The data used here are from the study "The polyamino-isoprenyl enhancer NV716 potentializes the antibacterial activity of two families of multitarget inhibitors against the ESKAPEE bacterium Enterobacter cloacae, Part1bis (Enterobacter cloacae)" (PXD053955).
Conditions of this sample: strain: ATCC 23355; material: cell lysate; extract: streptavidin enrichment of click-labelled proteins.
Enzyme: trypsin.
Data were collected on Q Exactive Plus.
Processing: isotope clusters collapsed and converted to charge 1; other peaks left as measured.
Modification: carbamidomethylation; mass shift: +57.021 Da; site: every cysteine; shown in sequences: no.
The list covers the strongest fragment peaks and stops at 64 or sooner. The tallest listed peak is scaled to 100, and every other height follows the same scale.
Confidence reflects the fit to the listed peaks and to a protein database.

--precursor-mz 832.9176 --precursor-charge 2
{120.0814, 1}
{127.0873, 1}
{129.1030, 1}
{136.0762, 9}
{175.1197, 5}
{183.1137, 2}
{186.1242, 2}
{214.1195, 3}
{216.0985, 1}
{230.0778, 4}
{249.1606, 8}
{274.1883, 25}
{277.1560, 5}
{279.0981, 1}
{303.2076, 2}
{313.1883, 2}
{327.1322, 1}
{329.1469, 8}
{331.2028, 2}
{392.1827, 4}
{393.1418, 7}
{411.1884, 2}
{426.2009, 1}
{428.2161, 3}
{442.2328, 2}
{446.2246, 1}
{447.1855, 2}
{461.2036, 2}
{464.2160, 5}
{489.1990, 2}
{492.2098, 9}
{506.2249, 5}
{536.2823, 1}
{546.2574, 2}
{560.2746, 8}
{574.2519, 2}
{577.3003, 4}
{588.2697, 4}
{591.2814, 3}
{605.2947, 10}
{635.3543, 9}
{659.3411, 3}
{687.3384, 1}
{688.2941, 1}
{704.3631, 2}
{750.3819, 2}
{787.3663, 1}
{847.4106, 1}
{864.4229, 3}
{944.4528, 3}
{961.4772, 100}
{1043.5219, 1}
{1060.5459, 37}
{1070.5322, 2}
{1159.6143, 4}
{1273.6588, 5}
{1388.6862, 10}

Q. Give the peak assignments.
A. immonium F = 120.0814 | immonium Y = 136.0762 | y1 = 175.1197 | int. NV-CO = 186.1242 | int. NV = 214.1195 | int. DN = 230.0778 | a2 = 249.1606 | y2 = 274.1883 | b2 = 277.1560 | int. YD = 279.0981 | int. NVV = 313.1883 | int. PND = 327.1322 | int. DNV = 329.1469 | b3 = 392.1827 | int. YDN = 393.1418 | int. VPND = 426.2009 | int. DNVV = 428.2161 | b4-NH3 = 489.1990 | int. YDNV = 492.2098 | b4 = 506.2249 | y4 = 536.2823 | a5 = 577.3003 | b5-NH3 = 588.2697 | b5 = 605.2947 | y5 = 635.3543 | b6-NH3 = 687.3384 | int. PNDVFD = 688.2941 | b6 = 704.3631 | y6 = 750.3819 | y7 = 864.4229 | y8-NH3 = 944.4528 | y8 = 961.4772 | y9-NH3 = 1043.5219 | y9 = 1060.5459 | y10 = 1159.6143 | y11 = 1273.6588 | y12 = 1388.6862

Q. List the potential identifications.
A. IYDNVVPNDVFDVR 0.99

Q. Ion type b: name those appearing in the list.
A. b2, b3, b4, b5 and b6.

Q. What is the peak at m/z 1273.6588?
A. At m/z 1273.6588: y11, corresponding to the last 11 residues (NVVPNDVFDVR), charge 1+.

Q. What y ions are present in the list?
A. y1, y2, y4, y5, y6, y7, y8, y9, y10, y11 and y12.